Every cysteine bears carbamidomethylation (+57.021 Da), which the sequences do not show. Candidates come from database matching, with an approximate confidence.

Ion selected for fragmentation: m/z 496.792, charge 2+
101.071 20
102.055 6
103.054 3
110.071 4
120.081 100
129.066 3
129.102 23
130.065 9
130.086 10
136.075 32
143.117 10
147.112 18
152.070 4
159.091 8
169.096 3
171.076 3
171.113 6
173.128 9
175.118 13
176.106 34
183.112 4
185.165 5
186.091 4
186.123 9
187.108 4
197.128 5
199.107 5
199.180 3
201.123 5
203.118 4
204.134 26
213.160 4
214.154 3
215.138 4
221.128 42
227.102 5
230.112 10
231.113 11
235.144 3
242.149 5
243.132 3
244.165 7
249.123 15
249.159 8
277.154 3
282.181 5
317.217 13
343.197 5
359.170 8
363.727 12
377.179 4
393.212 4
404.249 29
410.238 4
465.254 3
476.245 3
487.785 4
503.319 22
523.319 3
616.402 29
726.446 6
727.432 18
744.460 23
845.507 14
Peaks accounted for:
147.112 → y(1) +K
204.134 → y(2) +G
317.217 → y(3) +I
404.249 → y(4) +S
503.319 → y(5) +V
616.402 → y(6) +L
744.460 → y(7) +Q
845.507 → y(8) +T
249.123 → b(2) +FT
377.179 → b(3) +Q
129.102 → y(1)-H2O
130.086 → y(1)-NH3
186.123 → y(2)-H2O
187.108 → y(2)-NH3
726.446 → y(7)-H2O
727.432 → y(7)-NH3
363.727 → y(7)-H2O++
231.113 → b(2)-H2O
359.170 → b(3)-H2O
221.128 → a(2)
487.785 → p-H2O++
143.117 → int(IG-CO)
171.113 → int(IG)
173.128 → int(SI-CO)
183.112 → int(SI-H2O)
185.165 → int(LV-CO)
201.123 → int(SI)
213.160 → int(LV)
214.154 → int(QL-CO)
230.112 → int(TQ)
242.149 → int(QL)
343.197 → int(TQL)
101.071 → immonium Q
120.081 → immonium F
Putative peptide: FTQLVSIGK - almost certain
Modified residues: none | Chemical formula: C46H77N11O13 | Calculated monoisotopic mass: 991.5702 Da | Matched intensity: 72% | Bond coverage: 8 of 8

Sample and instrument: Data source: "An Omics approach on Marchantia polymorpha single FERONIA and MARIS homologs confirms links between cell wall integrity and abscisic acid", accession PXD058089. Organism(s): Marchantia polymorpha. Sample conditions: run type: fraction series; material: thallus with rhizoids; pooled conditions: Tak-1, Tak-2, Mpfer-1, Mpmri-1; extract: strong cation exchange fractionation; fraction: SCX fraction 8. Digestion: trypsin. Recorded with HCD fragmentation (instrument: Q Exactive Plus).